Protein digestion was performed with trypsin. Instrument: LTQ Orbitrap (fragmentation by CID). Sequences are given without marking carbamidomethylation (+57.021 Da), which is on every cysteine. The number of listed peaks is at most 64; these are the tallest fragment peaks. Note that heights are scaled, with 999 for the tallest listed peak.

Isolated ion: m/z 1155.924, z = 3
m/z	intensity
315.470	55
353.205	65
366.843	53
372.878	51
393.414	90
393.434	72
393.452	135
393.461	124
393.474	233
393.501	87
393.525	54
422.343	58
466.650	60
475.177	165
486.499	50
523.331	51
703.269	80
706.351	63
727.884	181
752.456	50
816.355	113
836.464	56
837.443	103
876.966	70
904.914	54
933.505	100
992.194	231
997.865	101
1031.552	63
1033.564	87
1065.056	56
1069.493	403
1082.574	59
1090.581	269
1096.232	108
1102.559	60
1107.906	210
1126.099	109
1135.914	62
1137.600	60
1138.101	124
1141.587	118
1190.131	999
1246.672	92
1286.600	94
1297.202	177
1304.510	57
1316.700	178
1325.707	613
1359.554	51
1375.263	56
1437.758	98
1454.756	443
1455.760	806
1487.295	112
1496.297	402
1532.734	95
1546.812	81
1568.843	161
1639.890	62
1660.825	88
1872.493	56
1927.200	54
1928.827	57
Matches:
1) [Carbamyl]-TNDTPMIGTLAGANSLLNALPEEVIQHTFNLK - 30%
Measured neutral mass: 3464.750 Da
Annotated peaks: 1190.131 [y22^2]; 1325.707 [y25^2]; 1454.756 [y12]; 1069.493 [b10-H2O]; 1496.297 [y28^2]; 1090.581 [y19^2]; 1107.906 [y31^3]; 727.884 [y12^2]; 1316.700 [y25-H2O^2]; 1297.202 [y24^2]; 475.177 [b4]; 816.355 [b7]; 1487.295 [y28-H2O^2]; 1126.099 [y20^2]; 933.505 [y16^2]; 1286.600 [b13]; 1246.672 [y23^2]; 1033.564 [y18^2]; 1546.812 [y29^2]; 703.269 [b6]; 876.966 [y15^2]; 1031.552 [y29^3]